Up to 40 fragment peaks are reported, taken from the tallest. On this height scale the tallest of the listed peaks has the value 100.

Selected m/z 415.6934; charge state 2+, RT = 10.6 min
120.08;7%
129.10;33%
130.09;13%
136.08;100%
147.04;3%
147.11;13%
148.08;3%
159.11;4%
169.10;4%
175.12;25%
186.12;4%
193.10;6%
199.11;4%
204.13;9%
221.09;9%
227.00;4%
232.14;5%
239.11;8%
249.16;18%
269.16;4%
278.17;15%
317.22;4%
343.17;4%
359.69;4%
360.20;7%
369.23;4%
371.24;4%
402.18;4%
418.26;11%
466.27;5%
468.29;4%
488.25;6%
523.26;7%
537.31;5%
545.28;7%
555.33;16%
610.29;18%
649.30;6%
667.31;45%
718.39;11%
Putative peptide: YGSYQGR
Assignment confidence: 0.99
Calculated monoisotopic mass: 829.3719 Da
Precursor error: +0.5 ppm
Bonds covered: 6 of 6
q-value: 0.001
Protein: PHD finger-like domain-containing protein 5A (PHF5A, Q7RTV0)
Residues: 51-57
Protein's organism: Homo sapiens
Measured neutral mass: 829.372 Da
Specificity: one end was not made by the enzyme
Residues the ladder does not order: none
Assigned peaks:
120.08;7% = none
129.10;33% = none
130.09;13% = none
136.08;100% = Imm-Y
147.04;3% = none
147.11;13% = none
148.08;3% = none
159.11;4% = none
169.10;4% = none
175.12;25% = y1
186.12;4% = none
193.10;6% = a2
199.11;4% = none
204.13;9% = none
221.09;9% = b2
227.00;4% = none
232.14;5% = y2
239.11;8% = none
249.16;18% = none
269.16;4% = none
278.17;15% = none
317.22;4% = none
343.17;4% = y3-17
359.69;4% = none
360.20;7% = y3
369.23;4% = none
371.24;4% = none
402.18;4% = none
418.26;11% = none
466.27;5% = none
468.29;4% = none
488.25;6% = none
523.26;7% = y4
537.31;5% = none
545.28;7% = none
555.33;16% = none
610.29;18% = y5
649.30;6% = y6-18
667.31;45% = y6
718.39;11% = none

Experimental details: Organism: Homo sapiens. Digested with trypsin. The mass spectrometer used was Orbitrap Exploris 480, with HCD as the fragmentation method.